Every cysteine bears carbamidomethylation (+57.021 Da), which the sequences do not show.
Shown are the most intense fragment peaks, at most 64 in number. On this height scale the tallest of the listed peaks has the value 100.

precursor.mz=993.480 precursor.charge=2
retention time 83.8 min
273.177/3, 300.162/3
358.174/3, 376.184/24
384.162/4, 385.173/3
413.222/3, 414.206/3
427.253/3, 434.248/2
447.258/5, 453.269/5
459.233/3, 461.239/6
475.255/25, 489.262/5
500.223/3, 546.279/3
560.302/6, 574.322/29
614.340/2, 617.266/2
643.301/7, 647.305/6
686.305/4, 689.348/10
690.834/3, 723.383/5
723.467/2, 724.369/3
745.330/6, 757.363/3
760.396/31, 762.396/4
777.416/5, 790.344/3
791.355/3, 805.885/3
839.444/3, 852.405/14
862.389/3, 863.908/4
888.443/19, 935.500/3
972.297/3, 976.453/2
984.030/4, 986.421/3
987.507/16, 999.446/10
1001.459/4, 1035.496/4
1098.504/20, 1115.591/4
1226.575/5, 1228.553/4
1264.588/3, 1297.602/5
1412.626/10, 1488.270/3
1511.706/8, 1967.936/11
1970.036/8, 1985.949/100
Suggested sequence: LFDVVDAQVM[+15.9949]EYANDLK (prob. 0.99)
PTMs: oxidation on M10
Monoisotopic mass: 1984.9452 Da
Matched intensity: 63%
Bond coverage: 10 of 16
Neutral mass: 1984.945 Da
Residues the ladder does not order: L1-D3, E11-Y12, N14-K17
Annotated peaks:
358.174,b3-H2O+
376.184,b3+
447.258,a4+
461.239,int FDVV
475.255,b4+
489.262,y4+
500.223,y8++
560.302,y5+
574.322,b5+
689.348,b6+
805.885,y14++
852.405,y7+
888.443,b8+
987.507,b9+
999.446,y8+
1098.504,y9+
1226.575,y10+
1297.602,y11+
1412.626,y12+
1511.706,y13+
1985.949,precursor+

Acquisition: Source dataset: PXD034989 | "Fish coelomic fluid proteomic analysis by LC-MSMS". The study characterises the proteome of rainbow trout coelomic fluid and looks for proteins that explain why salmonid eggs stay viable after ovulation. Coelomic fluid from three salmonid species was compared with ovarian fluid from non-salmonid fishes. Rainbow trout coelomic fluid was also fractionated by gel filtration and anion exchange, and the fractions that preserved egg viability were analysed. Digest: trypsin. The instrument was timsTOF Pro.